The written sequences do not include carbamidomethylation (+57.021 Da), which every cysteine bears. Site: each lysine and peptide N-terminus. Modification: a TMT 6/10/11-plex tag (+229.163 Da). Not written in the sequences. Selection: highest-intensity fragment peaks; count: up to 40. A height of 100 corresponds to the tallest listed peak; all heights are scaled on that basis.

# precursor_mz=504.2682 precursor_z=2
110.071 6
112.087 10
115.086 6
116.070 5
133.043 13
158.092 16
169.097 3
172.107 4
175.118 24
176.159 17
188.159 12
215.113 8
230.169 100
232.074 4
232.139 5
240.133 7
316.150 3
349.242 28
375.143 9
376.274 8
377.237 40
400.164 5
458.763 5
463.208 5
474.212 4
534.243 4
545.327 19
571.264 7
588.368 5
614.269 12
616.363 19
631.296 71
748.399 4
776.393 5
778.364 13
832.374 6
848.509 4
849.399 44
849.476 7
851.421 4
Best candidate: FPAACGR (confidence 0.99)
Mods: only the fixed ones | Calculated monoisotopic mass: 1006.5221 Da | Mass error: -0.3 ppm | Share of listed intensity explained: 73% | Neutral mass: 1006.522 Da | Residues whose order the peaks leave open: none
Peak labels: y1 175.118 | y2 232.139 | y4 463.208 | y5 534.243 | y6 631.296 | y6++ 316.150 | b1 377.237 | b3 545.327 | b4 616.363 | b5 776.393 | y1-NH3 158.092 | y2-NH3 215.113 | y3-NH3 375.143 | y6-NH3 614.269 | a1 349.242 | a4 588.368 | a5 748.399 | internal PA 169.097 | internal AC 232.074 | internal PAA 240.133 | internal PAAC 400.164 | R-NH3 immonium 112.087 | C(cam) immonium 133.043 | cleaved tag 230.169

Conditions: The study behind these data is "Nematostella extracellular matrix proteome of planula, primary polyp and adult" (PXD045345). Organism of origin: Nematostella vectensis. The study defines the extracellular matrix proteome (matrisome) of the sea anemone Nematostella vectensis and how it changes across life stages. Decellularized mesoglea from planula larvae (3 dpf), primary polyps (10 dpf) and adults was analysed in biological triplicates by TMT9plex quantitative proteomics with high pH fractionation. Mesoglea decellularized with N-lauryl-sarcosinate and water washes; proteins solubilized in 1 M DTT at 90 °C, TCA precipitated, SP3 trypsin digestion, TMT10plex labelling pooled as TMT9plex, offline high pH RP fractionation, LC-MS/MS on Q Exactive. Sample conditions: material: decellularized mesoglea (extracellular matrix). Proteolysis was carried out with trypsin. The instrument used was Q Exactive.